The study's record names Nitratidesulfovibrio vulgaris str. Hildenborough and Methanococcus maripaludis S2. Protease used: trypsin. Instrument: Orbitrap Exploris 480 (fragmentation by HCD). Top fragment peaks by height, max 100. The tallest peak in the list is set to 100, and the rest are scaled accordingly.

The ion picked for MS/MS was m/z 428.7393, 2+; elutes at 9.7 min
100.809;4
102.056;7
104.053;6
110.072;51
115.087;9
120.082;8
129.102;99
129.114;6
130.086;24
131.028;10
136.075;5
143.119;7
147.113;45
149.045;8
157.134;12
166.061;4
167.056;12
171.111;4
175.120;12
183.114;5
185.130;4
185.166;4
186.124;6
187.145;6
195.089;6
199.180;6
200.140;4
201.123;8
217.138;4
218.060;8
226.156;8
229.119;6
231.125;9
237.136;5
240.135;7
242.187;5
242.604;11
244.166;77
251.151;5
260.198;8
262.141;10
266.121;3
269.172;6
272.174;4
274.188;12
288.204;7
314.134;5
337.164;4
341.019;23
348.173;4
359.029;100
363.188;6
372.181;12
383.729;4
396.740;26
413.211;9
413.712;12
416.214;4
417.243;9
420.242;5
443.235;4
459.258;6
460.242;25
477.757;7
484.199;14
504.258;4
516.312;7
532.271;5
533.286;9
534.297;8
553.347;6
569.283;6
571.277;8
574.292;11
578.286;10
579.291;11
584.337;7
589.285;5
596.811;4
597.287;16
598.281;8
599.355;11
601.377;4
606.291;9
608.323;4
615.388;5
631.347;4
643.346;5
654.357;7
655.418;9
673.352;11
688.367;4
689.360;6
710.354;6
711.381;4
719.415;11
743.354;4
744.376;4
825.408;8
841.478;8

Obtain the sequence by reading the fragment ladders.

The precursor m/z of 428.7393 at charge 2+ translates to a neutral mass of 855.464 Da.

y ladder as read from the C-terminus, with water plus a proton (19.018) as the base:
y1 147.113: +128.095 = K
y2 260.198: +113.085 = L/I
y 719.415: +459.217 = a gap of unknown composition
From: last y ion; to: whole peptide (MH+); difference: 137.06 = H

b series, reading in from the N-terminus, initial value a proton (1.007):
b2 195.089: +194.082 = a gap that could be G + H
b4 337.164: +142.075 = perhaps A + A
b5 484.199: +147.035 = M(+15.99)
b6 597.287: +113.088 = L/I
Remaining mass between the last b ion and MH+ - H2O: 241.17 = a gap that could be K + L/I

From b 195.089, y 719.415 and the neutral mass: 57.03 = G

These steps get as far as HG[142.075 Da]M(+15.99)LLK, leaving the gaps open. Leu and Ile weigh the same, so both are written L.

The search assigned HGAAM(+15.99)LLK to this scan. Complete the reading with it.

Gap 142.075 -> AA (142.074)
Its calculated mass is 855.464 Da, and the precursor gives 855.464.

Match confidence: high
Peak labels:
129.10 → y1-H2O
110.07 → imm H
147.11 → y1
396.74 → parent-CH4SO++
130.09 → y1-NH3
597.29 → b6
484.20 → b5
719.42 → y7
242.60 → b5++
655.42 → y7-CH4SO
533.29 → b6-CH4SO
260.20 → y2
104.05 → imm M
195.09 → b2
242.19 → y2-H2O
337.16 → b4